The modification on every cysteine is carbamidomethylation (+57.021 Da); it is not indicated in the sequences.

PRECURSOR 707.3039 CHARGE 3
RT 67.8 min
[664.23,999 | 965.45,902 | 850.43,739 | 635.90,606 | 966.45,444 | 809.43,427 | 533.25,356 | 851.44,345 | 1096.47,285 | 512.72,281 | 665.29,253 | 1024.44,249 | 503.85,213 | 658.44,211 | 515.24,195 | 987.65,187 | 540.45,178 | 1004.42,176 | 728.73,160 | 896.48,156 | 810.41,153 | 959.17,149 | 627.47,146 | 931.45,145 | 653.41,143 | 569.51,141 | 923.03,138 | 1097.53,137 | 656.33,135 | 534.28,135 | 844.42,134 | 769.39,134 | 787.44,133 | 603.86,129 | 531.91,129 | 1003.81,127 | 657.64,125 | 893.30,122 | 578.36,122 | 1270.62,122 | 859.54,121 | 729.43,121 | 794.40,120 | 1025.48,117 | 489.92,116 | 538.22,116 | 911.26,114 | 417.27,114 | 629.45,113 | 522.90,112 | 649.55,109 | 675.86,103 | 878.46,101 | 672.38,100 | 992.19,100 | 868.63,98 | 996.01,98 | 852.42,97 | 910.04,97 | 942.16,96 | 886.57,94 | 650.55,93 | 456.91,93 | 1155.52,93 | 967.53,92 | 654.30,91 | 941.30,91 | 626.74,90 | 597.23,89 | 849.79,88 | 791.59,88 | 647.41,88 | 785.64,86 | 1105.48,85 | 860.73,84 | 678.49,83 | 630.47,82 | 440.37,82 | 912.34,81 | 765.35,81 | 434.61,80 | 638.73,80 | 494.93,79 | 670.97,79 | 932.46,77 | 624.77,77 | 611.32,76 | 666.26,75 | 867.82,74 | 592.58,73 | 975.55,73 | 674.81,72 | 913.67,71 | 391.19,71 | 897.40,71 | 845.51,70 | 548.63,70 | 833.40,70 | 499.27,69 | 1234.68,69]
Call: IGETHDGVSQMDWMEQEK
Reliability: 99%
Mods: none; Molecular formula: C88H134N24O33S2; Precursor mass error: -4.1 ppm; Explained intensity: 53%; Bonds covered: 12 of 17; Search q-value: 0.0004; Taxon: Mesomycoplasma hyopneumoniae; Neutral mass: 2118.890 Da
Annotated peaks: b10++ 512.72, y4-H2O+ 515.24, y4+ 533.25, y4+ 13C 534.28, b5+ 538.22, b11++ 578.36, b12++ 635.90, b6+ 653.41, y10++ 656.33, y5+ 664.23, y5+ 13C 665.29, b14++ 794.40, b8+ 809.43, b8+ 13C 810.41, y6-NH3+ 833.40, y6+ 850.43, y6+ 13C 851.44, b9-H2O+ 878.46, b9+ 896.48, b9+ 13C 897.40, b16++ 923.03, y7+ 965.45, y7+ 13C 966.45, y16++ 975.55, b17++ 987.65, b10+ 1024.44, b10+ 13C 1025.48, y8+ 1096.47, y8+ 13C 1097.53, b11+ 1155.52, b12+ 1270.62

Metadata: Organisms in this study: Mesomycoplasma hyopneumoniae 232 and Mycoplasma feriruminatoris. Sample conditions: strain: 232; material: cells; medium: Hayflick medium without glucose with 0.5% sodium pyruvate; time: 48 h growth. The digest was prepared with trypsin. Run on LTQ Orbitrap Velos, fragmented with CID. MS2 resolution: low (0.5 m/z tolerance).